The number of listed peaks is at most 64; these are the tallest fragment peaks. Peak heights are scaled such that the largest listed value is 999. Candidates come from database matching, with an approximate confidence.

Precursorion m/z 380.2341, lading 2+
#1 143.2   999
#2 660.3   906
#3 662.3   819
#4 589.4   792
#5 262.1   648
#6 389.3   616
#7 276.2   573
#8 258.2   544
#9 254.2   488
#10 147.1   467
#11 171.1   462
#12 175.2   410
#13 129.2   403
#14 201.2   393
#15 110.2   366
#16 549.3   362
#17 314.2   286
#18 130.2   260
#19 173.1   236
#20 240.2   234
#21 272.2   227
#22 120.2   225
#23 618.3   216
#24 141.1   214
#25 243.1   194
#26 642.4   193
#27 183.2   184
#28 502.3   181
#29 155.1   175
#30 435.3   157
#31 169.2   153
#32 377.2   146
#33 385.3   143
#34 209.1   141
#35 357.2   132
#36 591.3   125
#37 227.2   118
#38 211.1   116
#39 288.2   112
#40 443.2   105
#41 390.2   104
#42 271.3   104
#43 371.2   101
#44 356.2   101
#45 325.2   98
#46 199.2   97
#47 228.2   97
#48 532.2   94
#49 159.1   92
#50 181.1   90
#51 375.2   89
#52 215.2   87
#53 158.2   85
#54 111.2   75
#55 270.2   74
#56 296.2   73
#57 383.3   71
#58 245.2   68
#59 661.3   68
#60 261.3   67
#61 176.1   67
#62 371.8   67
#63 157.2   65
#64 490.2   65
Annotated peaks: 147.1 -> y1 +K; 276.2 -> y2 +E; 389.3 -> y3 +L; 502.3 -> y4 +L; 589.4 -> y5 +S; 660.3 -> y6 +A; 171.1 -> b2 +VA; 258.2 -> b3 +S; 129.2 -> y1-H2O; 642.4 -> y6-H2O; 240.2 -> b3-H2O; 143.2 -> a2; 390.2 -> y3 13C; 661.3 -> y6 13C
Peptide call: VASLLEK
Reliability: confident
PTMs: none
Formula: C34H62N8O11
Calculated monoisotopic mass: 758.4538 Da
Mass error: -0.2 ppm
Intensity explained: 42%
From protein: Uncharacterized protein (SPN3US_0243, G5DEY6)

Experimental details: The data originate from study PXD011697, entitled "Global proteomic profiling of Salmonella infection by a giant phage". The sample originates from Salmonella phage SPN3US. Recorded for this sample: material: cells; medium: M9CA medium with glucose. Proteolysis was carried out with trypsin. The instrument used was Orbitrap Fusion Lumos. Fragments were measured at unit resolution, so match them within 0.5 m/z.